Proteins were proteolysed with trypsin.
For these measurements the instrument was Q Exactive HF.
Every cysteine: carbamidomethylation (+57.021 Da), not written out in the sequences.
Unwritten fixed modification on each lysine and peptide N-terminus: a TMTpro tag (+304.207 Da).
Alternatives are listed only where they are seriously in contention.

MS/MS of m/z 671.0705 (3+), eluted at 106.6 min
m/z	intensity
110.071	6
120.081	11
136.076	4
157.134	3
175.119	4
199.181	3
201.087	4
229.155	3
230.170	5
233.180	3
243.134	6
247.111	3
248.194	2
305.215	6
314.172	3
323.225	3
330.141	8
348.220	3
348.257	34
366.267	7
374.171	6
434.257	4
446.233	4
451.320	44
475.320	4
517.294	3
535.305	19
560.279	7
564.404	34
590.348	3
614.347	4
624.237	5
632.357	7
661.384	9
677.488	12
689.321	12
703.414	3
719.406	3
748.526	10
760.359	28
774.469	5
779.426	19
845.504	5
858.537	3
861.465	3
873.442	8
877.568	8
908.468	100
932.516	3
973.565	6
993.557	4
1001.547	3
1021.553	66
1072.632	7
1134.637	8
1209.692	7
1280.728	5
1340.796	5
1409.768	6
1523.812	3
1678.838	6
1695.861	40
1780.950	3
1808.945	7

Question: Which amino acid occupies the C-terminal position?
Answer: Lysine (K)

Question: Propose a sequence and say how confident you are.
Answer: ETPFELIEALLK 99%

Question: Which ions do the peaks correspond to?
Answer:
- 451.320: y1
- 564.404: y2
- 677.488: y3
- 748.526: y4
- 877.568: y5
- 434.257: b1
- 535.305: b2
- 632.357: b3
- 779.426: b4
- 908.468: b5
- 1021.553: b6
- 1134.637: b7
- 517.294: b2-H2O
- 614.347: b3-H2O
- 993.557: a6
- 201.087: EA internal
- 243.134: EL internal
- 314.172: IEA internal
- 374.171: PFE internal
- 120.081: Imm-F
- 305.215: tag ion